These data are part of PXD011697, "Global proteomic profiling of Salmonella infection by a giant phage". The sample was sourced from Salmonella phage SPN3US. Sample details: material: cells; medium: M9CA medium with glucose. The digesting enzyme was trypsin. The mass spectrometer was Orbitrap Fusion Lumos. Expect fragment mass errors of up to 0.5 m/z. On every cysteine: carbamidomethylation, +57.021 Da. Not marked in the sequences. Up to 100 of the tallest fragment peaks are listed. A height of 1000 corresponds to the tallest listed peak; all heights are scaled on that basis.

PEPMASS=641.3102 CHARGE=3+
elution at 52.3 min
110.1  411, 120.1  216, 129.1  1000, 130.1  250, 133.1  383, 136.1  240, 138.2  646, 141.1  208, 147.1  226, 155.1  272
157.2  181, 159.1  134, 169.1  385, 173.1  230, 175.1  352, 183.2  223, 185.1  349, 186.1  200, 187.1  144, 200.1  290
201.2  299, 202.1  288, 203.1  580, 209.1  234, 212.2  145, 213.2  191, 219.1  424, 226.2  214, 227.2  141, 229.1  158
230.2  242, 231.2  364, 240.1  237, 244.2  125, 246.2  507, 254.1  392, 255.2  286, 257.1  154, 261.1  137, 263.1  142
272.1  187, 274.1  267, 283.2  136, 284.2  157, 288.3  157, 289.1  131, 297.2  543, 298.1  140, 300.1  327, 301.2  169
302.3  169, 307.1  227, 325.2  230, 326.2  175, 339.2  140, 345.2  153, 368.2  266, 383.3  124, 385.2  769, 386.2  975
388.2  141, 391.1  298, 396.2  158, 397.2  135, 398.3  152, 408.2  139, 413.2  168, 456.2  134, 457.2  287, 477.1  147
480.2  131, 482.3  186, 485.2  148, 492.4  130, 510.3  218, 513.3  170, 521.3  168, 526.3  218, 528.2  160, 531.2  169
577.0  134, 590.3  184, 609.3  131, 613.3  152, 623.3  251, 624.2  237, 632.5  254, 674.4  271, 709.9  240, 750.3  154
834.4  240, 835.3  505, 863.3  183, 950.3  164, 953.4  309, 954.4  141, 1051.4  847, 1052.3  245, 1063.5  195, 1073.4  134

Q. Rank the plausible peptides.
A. TECIAPAKPGGGFDLTCK
Confidence: confident

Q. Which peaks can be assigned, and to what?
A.
120.1 → Imm-F
129.1 → y1-H2O
147.1 → y1
203.1 → a2
231.2 → b2
307.1 → y2
391.1 → b3
408.2 → y3
513.3 → b10++
521.3 → y4
526.3 → y10++
590.3 → y11++
674.4 → y13++
709.9 → y14++
1051.4 → y10
1052.3 → y10 iso1